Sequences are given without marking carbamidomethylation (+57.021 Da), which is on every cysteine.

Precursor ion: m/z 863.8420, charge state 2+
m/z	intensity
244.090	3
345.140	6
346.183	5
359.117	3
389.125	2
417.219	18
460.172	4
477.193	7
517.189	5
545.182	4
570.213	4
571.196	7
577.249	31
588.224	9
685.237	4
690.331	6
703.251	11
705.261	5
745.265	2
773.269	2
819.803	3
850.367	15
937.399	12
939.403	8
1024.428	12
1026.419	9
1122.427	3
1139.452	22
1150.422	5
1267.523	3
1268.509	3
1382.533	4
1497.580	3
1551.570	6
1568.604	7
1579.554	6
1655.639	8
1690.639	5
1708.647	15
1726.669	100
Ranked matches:
1. ASADDQDSSCLCANGR	99%
Precursor mass error: +0.7 ppm | Bonds covered: 13 of 15 | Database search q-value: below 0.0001
Annotation: {"precursor": 1726.669, "y_5": 577.249, "y_10": 1139.452, "y_4": 417.219, "y_7": 850.367, "y_8": 937.399, "y_9": 1024.428, "b_7": 703.251, "b_6": 588.224, "y_15": 1655.639, "y_14": 1568.604, "b_6-NH3": 571.196, "y_6": 690.331, "y_14-NH3": 1551.570, "b_4": 345.140, "b_11": 1150.422, "y_3": 346.183, "y_12": 1382.533, "b_6-H2O": 570.213, "b_5": 460.172, "b_7-H2O": 685.237, "int DDQ": 359.117, "y_10-NH3": 1122.427, "int DQ": 244.090, "y_13": 1497.580, "y_15-NH3^2": 819.803, "y_11": 1267.523, "b_8-NH3": 773.269}

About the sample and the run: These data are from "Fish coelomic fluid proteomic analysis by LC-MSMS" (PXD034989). Proteins were digested with trypsin. Measurements were performed with timsTOF Pro as the instrument.